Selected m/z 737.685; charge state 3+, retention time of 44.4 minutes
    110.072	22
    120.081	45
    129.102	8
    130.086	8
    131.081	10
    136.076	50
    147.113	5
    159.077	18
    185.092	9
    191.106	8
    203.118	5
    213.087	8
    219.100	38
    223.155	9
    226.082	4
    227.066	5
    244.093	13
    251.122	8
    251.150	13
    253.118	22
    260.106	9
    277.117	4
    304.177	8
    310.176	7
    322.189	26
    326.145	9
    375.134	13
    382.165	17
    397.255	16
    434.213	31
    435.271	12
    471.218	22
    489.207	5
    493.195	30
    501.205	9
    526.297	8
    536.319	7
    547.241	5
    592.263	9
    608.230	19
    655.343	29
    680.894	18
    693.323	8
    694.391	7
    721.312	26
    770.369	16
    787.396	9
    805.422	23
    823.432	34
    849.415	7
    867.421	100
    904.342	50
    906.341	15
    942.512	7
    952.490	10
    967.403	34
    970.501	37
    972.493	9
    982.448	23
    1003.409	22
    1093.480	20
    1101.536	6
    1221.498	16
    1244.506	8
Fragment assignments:
y1	147.113
y3	397.255
y4	526.297
y5	655.343
y6	770.369
y7	867.421
y7^2	434.213
y8	982.448
b3	322.189
b4	435.271
b5	536.319
b7	694.391
b8	823.432
b9	970.501
b10	1101.536
y1-H2O	129.102
y1-NH3	130.086
y7-H2O	849.415
y9-NH3	1093.480
y9-NH3^2	547.241
b3-H2O	304.177
b8-H2O	805.422
b9-H2O	952.490
int TG-CO	131.081
int TG	159.077
int DP-CO	185.092
int DP	213.087
int HL-CO	223.155
int QD	244.093
int HL	251.150
int MQ	260.106
int EF	277.117
int MQD	375.134
int PDEEH	608.230
int PDEEHL	721.312
imm. H	110.072
imm. F	120.081
Best hit: LAHLTGTEFMQDPDEEHLK - 0.99
Backbone bonds with an ion: 14 of 18 | Source protein: PDZ and LIM domain protein 7 (PDLIM7, Q9NR12) | Residues: 170-188 | Precursor neutral mass: 2210.033 Da | Order taken from the database: L1-H3, G6-T7, H17-L18

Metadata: Source organism: Homo sapiens. Fragmentation by HCD.